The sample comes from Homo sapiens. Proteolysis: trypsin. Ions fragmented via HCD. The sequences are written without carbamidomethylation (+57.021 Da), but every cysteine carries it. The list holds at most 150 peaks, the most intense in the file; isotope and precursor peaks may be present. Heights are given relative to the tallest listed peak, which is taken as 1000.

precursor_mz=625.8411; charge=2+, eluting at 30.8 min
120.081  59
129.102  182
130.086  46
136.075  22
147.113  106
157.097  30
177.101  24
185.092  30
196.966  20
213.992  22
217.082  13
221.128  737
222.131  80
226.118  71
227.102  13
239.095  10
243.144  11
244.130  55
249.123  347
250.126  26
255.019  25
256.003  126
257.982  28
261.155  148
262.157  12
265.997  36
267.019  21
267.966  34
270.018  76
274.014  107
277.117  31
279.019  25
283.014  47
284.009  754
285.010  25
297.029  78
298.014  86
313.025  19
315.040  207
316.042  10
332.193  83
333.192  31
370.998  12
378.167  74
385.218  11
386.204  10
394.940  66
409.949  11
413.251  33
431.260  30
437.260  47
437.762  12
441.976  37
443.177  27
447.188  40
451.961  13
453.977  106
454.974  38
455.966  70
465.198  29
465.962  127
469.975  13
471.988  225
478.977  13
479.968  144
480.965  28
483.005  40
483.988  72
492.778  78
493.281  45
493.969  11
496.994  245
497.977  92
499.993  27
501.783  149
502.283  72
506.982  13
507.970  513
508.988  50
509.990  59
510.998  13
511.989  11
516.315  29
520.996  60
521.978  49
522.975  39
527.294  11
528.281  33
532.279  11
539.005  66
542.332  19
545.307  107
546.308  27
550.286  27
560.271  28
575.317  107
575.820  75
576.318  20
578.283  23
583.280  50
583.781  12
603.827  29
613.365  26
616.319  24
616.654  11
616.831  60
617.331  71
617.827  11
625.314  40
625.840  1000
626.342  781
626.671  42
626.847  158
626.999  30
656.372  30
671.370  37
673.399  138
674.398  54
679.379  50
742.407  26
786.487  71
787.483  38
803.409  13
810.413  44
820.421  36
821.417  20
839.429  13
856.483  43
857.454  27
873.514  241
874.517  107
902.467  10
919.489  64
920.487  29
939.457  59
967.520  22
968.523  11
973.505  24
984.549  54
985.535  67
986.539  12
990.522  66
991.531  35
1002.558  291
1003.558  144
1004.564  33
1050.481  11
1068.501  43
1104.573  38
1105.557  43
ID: TFESLKNVANK (confident, 99%)
Molecular formula: C55H91N15O18
Intensity explained: 57%
Protein: Catenin alpha-3 (CTNNA3, Q9UI47)
Protein's organism: Homo sapiens
Neutral mass: 1249.668 Da
Residues the ladder does not order: none
Peaks accounted for:
147.113 y1
261.155 y2
332.193 y3
431.260 y4
545.307 y5
673.399 y6
786.487 y7
873.514 y8
437.260 y8²⁺
1002.558 y9
501.783 y9²⁺
575.317 y10²⁺
249.123 b2
378.167 b3
465.198 b4
578.283 b5
820.421 b7
919.489 b8
990.522 b9
1104.573 b10
129.102 y1-H2O
130.086 y1-NH3
243.144 y2-H2O
244.130 y2-NH3
413.251 y4-H2O
528.281 y5-NH3
656.372 y6-NH3
856.483 y8-NH3
984.549 y9-H2O
985.535 y9-NH3
492.778 y9-H2O²⁺
447.188 b4-H2O
560.271 b5-H2O
902.467 b8-NH3
973.505 b9-NH3
221.128 a2
550.286 a5
616.831 precursor-H2O²⁺
617.331 precursor-NH3²⁺
625.840 precursor²⁺
217.082 internal ES
277.117 internal FE
120.081 imm(F)
222.131 a2 iso1
250.126 b2 iso1
262.157 y2 iso1
437.762 y8²⁺ iso1
493.281 y9-H2O²⁺ iso1
502.283 y9²⁺ iso1
546.308 y5 iso1
575.820 y10²⁺ iso1
576.318 y10²⁺ iso2
617.827 precursor-NH3²⁺ iso1
626.342 precursor²⁺ iso1
626.847 precursor²⁺ iso2
674.398 y6 iso1
787.483 y7 iso1
874.517 y8 iso1
920.487 b8 iso1
986.539 y9-NH3 iso1
991.531 b9 iso1
1003.558 y9 iso1
1004.564 y9 iso2